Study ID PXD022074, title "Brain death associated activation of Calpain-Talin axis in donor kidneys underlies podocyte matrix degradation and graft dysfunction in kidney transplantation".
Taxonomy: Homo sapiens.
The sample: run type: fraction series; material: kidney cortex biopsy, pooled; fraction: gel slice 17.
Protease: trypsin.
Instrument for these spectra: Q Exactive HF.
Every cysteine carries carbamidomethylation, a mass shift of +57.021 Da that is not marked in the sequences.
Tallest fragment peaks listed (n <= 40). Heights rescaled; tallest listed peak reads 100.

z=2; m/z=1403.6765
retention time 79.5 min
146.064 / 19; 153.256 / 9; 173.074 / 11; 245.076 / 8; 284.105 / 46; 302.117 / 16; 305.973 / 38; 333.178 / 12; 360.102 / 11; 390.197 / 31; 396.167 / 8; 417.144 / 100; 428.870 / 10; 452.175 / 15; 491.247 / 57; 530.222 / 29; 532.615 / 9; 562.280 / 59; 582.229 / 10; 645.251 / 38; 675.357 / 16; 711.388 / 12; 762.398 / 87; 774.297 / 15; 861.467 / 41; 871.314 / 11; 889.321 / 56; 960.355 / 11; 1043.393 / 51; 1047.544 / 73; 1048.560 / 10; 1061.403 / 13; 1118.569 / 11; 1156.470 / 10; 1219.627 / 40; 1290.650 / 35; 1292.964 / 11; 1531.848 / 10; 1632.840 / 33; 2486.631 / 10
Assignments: 333.18 -> y3 +GEK | 390.20 -> y4 +G | 491.25 -> y5 +T | 562.28 -> y6 +A | 675.36 -> y7 +L | 762.40 -> y8 +S | 861.47 -> y9 +V | 1047.54 -> y10 +W | 1118.57 -> y11 +A | 1219.63 -> y12 +T | 1290.65 -> y13 +A | 1632.84 -> y16 +TQL | 302.12 -> b2 +[+42.0106]-MQ | 417.14 -> b3 +D | 530.22 -> b4 +L | 645.25 -> b5 +D | 774.30 -> b6 +E | 889.32 -> b7 +D | 960.36 -> b8 +A | 1061.40 -> b9 +T | 284.11 -> b2-H2O | 871.31 -> b7-H2O | 1043.39 -> b9-H2O | 1156.47 -> b10-H2O | 146.06 -> a1 | 245.08 -> internal DE | 360.10 -> internal DED
Top candidate: [+42.0106]-MQDLDEDATLTQLATAWVSLATGGEK
Probability: 90%
Elemental formula: C120H192N30O45S
Bonds covered: 20 of 25
Protein match: Coatomer subunit epsilon (COPE, O14579)
Precursor neutral mass: 2805.338 Da
Stretches of unproven order: M1-Q2, T11-L13, G24-K26